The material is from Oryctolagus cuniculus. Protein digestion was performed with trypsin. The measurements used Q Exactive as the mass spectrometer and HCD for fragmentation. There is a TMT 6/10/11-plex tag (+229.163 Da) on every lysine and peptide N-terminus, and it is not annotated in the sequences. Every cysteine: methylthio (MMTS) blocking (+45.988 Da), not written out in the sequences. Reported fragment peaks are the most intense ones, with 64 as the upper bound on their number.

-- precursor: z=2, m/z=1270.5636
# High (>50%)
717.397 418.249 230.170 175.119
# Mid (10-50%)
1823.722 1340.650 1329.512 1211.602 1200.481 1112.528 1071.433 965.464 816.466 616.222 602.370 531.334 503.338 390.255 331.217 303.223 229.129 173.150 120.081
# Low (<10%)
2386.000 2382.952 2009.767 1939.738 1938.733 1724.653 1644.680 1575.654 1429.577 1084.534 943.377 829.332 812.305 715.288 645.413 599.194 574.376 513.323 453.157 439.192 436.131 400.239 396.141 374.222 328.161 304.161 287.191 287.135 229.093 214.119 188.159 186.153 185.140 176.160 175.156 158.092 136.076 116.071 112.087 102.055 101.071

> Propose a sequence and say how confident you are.
TSLADVCFVEEQNNVYCER
Probability: 0.99

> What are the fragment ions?
| m/z | ion |
|---|---|
| 101.071 | Q immonium |
| 102.055 | E immonium |
| 112.087 | R-NH3 immonium |
| 120.081 | F immonium |
| 136.076 | Y immonium |
| 158.092 | y_1-NH3 |
| 175.119 | y_1 |
| 214.119 | NV internal |
| 229.093 | NN internal |
| 230.170 | whole tag |
| 287.135 | y_2-NH3 |
| 303.223 | a_1 |
| 304.161 | y_2 |
| 328.161 | NNV internal |
| 331.217 | b_1 |
| 390.255 | a_2 |
| 396.141 | VCF internal |
| 400.239 | b_2-H2O |
| 418.249 | b_2 |
| 436.131 | y_3-NH3 |
| 453.157 | y_3 |
| 503.338 | a_3 |
| 513.323 | b_3-H2O |
| 531.334 | b_3 |
| 574.376 | a_4 |
| 599.194 | y_4-NH3 |
| 602.370 | b_4 |
| 616.222 | y_4 |
| 715.288 | y_5 |
| 717.397 | b_5 |
| 812.305 | y_6-NH3 |
| 816.466 | b_6 |
| 829.332 | y_6 |
| 943.377 | y_7 |
| 965.464 | b_7 |
| 1071.433 | y_8 |
| 1084.534 | a_8 |
| 1112.528 | b_8 |
| 1200.481 | y_9 |
| 1211.602 | b_9 |
| 1329.512 | y_10 |
| 1340.650 | b_10 |
| 1575.654 | y_12 |
| 1724.653 | y_13 |
| 1823.722 | y_14 |
| 1938.733 | y_15 |
| 1939.738 | y_15 M+1 |
| 2009.767 | y_16 |

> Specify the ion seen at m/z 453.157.
The annotation at m/z 453.157 is y_3, which stands for the last 3 residues (CER), charge 1+.

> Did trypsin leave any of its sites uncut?
No site was missed.